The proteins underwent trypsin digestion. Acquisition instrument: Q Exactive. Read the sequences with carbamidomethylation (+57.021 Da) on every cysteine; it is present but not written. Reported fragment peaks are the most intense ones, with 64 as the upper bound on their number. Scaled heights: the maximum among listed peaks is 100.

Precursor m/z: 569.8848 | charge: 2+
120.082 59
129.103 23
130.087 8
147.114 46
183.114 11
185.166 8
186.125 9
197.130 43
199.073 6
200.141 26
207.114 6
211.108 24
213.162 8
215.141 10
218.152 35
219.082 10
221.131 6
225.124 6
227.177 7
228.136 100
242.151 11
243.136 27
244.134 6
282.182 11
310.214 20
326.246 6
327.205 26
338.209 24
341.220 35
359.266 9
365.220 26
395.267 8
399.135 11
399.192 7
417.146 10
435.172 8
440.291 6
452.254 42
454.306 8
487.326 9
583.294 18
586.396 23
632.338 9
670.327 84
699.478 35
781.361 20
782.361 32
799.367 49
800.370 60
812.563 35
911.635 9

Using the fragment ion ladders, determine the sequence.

Precursor: m/z 569.8848; charge: 2+; neutral mass: 1137.755 Da.

Reading the y ions from the C-terminus, with water plus a proton (19.018) as the start:
y1 147.114: +128.096 = K
y3 359.266: +212.152 = possibly L/I + V
y4 487.326: +128.060 = Q
y5 586.396: +99.070 = V
y6 699.478: +113.082 = L/I
y7 812.563: +113.085 = L/I
y8 911.635: +99.072 = V
Remaining mass between the last y ion and MH+: 227.13 = possibly A + R, or L/I + N, or Q + V

Starting from a proton (1.007), the b series reads from the N-terminus:
b2 228.136: +227.129 = possibly A + R, or L/I + N, or Q + V
b3 327.205: +99.069 = V
b4 440.291: +113.086 = L/I

The steps fix <227.129>VLLVQ<212.152>K, where a mass stands for residues that they leave open. I and L are not distinguished.

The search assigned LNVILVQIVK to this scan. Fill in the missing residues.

Gap 227.129 -> LN (227.127)
Gap 212.152 -> IV (212.152)
Peptide mass: 1137.749 Da (calculated).

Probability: 99%
Annotation: y1-H2O 129.103, y1-NH3 130.087, y1 147.114, a2 200.141, b2-NH3 211.108, b2 228.136, VIL internal 326.246, b3 327.205, LVQ internal 341.220, y3 359.266, b4 440.291, ILVQ internal 454.306, y4 487.326, y5 586.396, y6 699.478, y7 812.563, y8 911.635